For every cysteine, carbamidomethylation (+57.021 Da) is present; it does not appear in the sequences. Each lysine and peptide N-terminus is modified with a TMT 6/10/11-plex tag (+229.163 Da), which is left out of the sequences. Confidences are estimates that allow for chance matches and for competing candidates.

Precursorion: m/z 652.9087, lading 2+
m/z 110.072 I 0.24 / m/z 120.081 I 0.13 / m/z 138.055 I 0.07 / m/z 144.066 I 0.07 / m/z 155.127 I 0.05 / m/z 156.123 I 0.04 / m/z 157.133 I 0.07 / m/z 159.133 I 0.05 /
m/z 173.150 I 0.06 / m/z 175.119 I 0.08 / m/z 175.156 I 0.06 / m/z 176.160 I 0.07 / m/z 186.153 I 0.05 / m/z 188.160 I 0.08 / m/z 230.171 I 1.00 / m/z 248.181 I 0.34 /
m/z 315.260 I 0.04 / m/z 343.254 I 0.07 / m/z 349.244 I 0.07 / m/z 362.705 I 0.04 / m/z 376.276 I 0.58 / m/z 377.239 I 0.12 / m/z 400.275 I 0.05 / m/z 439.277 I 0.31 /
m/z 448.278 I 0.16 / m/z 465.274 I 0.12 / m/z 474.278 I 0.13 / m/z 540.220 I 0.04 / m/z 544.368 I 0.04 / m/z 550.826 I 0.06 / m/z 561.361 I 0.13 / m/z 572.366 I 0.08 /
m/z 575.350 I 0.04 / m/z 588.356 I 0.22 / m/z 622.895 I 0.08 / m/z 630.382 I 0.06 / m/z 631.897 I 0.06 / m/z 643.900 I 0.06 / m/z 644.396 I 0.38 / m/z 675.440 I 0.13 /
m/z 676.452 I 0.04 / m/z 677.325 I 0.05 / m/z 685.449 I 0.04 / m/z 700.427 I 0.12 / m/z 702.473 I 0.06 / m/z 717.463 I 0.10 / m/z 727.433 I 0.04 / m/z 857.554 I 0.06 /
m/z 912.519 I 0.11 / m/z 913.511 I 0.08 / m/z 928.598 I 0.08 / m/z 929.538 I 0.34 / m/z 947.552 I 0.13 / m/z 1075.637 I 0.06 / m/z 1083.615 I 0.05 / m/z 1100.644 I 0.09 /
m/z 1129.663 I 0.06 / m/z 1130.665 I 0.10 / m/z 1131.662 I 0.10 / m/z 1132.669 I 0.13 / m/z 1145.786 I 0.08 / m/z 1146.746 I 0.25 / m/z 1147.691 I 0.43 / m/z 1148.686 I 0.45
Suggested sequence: FAIRPDK - 95%
Elemental formula: C55[13C]8H103N13[15N]2O14
Theoretical neutral mass: 1303.8018 Da
Mass error: +0.8 ppm
Bond coverage: 5 of 6
Protein match: NADH-cytochrome b5 reductase 3 (CYB5R3, P00387)
Location: 157-163
Species: Homo sapiens
Precursor neutral mass: 1303.803 Da
Stretches of unproven order: P5-D6
Assignments:
120.081  imm. F
230.171  intact tag
349.244  a1
376.276  y1
377.239  b1
448.278  b2
465.274  b6++
474.278  y2-NH3
561.361  b3
588.356  y3
643.900  parent-H2O++
644.396  parent-NH3++
717.463  b4
727.433  y4-NH3
912.519  b6-NH3
929.538  b6

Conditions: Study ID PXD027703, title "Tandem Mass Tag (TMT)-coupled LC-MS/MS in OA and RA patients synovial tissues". Biological source: Homo sapiens. The sample: run type: fraction series; material: synovial tissue; mixed groups: rheumatoid arthritis pools and osteoarthritis pools; extract: high pH reversed-phase peptide fraction. Proteolysis: trypsin. Fragmentation: HCD; instrument: Q Exactive.